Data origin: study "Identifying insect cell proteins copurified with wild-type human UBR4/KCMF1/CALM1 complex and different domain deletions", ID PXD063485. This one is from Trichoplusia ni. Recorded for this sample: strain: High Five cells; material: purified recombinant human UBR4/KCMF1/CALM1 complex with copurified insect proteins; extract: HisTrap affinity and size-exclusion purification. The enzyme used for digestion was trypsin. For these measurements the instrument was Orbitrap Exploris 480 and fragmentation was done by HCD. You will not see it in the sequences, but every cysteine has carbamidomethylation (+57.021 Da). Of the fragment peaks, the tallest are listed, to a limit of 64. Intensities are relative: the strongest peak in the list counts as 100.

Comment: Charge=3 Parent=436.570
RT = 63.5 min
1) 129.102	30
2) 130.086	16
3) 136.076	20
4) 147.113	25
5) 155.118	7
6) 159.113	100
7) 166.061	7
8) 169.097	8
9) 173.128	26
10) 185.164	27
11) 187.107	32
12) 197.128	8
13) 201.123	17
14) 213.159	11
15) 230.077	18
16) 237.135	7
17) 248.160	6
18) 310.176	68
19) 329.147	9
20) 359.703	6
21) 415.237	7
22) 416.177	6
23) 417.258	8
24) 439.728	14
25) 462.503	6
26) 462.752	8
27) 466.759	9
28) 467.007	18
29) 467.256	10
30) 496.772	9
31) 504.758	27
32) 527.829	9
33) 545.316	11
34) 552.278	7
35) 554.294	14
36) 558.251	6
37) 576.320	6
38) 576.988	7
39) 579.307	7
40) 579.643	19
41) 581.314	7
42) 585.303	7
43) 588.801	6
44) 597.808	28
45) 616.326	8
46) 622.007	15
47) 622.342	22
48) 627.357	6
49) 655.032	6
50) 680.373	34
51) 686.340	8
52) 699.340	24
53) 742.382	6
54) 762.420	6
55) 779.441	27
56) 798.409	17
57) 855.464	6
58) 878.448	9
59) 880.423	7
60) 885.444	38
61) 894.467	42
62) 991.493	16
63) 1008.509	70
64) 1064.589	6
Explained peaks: y1 +K = 147.113 | y2 +Y = 310.176 | y5 +VRD = 680.373 | y6 +V = 779.441 | y7 +D = 894.467 | y8 +N = 1008.509 | y8^2 = 504.758 | y9^2 +V = 554.294 | y10^2 +S = 597.808 | b2 +LS = 201.123 | y1-18 = 129.102 | y1-17 = 130.086 | y6-17 = 762.420 | y10-18^2 = 588.801 | a2 = 173.128 | internal-SV-28 = 159.113 | internal-SV-18 = 169.097 | internal-SV = 187.107 | internal-ND = 230.077 | internal-VND = 329.147 | internal-SVND = 416.177 | immonium Y = 136.076
Putative peptide: LSVNDVVRDYK
Confidence in the match: confident
Next best: nothing close
PTMs: none
Elemental formula: C57H94N16O19
Monoisotopic mass: 1306.6881 Da
Intensity explained: 58%
Bonds covered: 8 of 10
From protein: non-specific protein-tyrosine kinase (LOC113495033, A0A7E5VM51)
Position in protein: 141-151
Organism: Trichoplusia ni
Residues the ladder does not order: V7-D9